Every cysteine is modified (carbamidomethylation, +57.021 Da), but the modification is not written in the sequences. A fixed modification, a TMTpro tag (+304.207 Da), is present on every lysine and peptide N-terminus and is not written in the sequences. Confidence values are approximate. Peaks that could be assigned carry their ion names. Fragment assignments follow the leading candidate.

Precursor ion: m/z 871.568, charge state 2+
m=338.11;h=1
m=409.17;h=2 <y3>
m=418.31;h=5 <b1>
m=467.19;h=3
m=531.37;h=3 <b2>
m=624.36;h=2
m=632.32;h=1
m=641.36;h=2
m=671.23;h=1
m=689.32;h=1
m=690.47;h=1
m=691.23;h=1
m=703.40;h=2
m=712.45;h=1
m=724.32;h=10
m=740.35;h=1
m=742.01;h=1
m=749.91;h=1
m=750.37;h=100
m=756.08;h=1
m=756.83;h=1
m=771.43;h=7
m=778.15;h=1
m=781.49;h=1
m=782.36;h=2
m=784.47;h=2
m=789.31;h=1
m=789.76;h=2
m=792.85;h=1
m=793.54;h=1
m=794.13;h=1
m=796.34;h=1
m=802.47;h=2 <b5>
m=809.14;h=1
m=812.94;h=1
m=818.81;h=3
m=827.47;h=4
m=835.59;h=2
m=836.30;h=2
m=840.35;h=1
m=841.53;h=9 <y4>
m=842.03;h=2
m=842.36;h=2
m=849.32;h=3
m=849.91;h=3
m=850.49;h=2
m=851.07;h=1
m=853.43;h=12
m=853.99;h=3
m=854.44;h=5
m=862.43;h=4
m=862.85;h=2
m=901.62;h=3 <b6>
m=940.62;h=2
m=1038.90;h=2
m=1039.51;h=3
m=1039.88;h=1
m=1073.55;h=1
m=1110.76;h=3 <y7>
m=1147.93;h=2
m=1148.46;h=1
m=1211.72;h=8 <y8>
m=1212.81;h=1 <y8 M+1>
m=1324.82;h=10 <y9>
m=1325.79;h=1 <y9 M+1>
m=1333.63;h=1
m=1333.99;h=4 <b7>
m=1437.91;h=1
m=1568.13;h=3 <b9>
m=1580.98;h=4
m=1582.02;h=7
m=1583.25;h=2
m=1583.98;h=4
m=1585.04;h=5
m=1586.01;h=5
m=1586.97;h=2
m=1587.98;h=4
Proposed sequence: LITAVVKPHR (confidence 99%)
PTMs: only the fixed ones
Formula: C68[13C]14H142N18[15N]4O18
Cleavages seen: 7 of 9
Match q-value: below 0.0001

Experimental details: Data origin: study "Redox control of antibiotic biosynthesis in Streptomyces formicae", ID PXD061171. Material from Streptomyces formicae was analysed. Sample details: material: whole-cell biomass; medium: SFM agar; time: 5 days growth. Cleaved with trypsin. Spectra were recorded on Orbitrap Eclipse using CID fragmentation. Low-resolution MS/MS; allow 0.5 m/z on fragment masses.